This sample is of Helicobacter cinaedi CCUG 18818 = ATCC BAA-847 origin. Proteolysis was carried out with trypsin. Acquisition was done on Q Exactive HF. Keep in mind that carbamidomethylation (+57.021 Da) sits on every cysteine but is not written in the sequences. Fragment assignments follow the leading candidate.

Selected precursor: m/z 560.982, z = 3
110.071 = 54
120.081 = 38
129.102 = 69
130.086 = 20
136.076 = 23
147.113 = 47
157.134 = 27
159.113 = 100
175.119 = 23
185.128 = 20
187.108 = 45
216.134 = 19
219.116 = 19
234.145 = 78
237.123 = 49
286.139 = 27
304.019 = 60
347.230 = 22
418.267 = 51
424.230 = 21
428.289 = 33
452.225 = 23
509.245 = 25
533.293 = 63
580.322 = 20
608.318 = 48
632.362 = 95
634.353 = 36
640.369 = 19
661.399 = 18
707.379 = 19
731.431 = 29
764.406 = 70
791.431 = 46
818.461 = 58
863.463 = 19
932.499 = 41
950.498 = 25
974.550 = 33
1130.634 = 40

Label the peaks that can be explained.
{"y_1 +K": 147.113, "y_2 +S": 234.145, "y_3 +L": 347.230, "y_4 +A": 418.267, "y_5 +N(+0.98)": 533.293, "y_6 +V": 632.362, "y_7 +V": 731.431, "y_8 +S": 818.461, "y_10 +GV": 974.550, "y_12 +GV": 1130.634, "y_13++ +H": 634.353, "y_17++": 791.431, "b_2 +VS": 187.108, "b_7": 608.318, "b_8 +V": 707.379, "b_9 +G": 764.406, "b_10 +V": 863.463, "b_11 +S": 950.498, "y_1-H2O": 129.102, "y_1-NH3": 130.086, "b_11-H2O": 932.499, "a_2": 159.113, "a_3": 216.134, "a_7": 580.322, "internal AL-CO": 157.134, "internal AL": 185.128, "internal VN(+0.98)A": 286.139, "imm H": 110.071}

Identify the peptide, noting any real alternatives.
* VSGGLHGVGVSVVN(+0.98)ALSK [0.99]

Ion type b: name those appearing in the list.
b2, b7, b8, b9, b10 and b11.